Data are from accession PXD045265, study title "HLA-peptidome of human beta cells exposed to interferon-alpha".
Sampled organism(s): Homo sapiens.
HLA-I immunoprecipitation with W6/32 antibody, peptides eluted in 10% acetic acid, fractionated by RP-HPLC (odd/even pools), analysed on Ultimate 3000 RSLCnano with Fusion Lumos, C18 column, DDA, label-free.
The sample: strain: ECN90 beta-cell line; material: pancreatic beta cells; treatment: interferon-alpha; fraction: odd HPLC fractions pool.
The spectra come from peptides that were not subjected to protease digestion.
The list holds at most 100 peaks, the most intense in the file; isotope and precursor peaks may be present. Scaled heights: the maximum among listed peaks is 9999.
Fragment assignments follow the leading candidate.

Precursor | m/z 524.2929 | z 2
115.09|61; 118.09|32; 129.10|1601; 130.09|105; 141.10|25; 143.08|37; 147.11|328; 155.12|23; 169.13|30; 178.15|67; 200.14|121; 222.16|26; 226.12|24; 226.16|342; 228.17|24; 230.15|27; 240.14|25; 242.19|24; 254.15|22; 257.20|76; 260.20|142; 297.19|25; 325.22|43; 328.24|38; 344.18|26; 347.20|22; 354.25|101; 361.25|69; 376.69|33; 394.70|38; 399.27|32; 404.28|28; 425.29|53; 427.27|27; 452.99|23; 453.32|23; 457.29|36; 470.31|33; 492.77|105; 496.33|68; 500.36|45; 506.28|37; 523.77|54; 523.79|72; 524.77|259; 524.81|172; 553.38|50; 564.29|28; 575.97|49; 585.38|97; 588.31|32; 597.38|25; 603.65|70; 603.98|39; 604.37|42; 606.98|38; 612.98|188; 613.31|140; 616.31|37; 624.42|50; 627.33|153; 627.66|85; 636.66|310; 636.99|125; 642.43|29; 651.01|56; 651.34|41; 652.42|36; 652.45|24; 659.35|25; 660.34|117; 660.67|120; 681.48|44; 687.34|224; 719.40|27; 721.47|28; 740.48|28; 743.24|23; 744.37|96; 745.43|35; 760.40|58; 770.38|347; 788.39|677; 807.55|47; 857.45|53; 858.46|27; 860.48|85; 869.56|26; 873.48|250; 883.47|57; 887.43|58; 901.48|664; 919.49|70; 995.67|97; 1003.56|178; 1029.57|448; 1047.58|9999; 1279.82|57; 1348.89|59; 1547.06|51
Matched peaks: y1 +K (147.11), y2 +L (260.20), y3 +T (361.25), y6 +ATA (604.37), y7 +D (719.40), b6 (616.31), b7 +A (687.34), b7²⁺ (344.18), b8 +T (788.39), b8²⁺ (394.70), b9 +L (901.48), y1-H2O (129.10), y1-NH3 (130.09), y2-H2O (242.19), b8-H2O (770.38), b9-H2O (883.47), a6 (588.31), a7 (659.35), a8 (760.40), a9 (873.48), p (1047.58)
Interpretation: ATRDATATLK
Reliability: 90%
Next best: none found
Mods: none; Formula: C43H78N14O16; Calculated monoisotopic mass: 1046.5720 Da; Precursor error: -0.7 ppm; Backbone bonds with an ion: 6 of 9; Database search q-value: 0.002; Observed mass: 1046.571 Da; Stretches of unproven order: A1-R3, A5-T6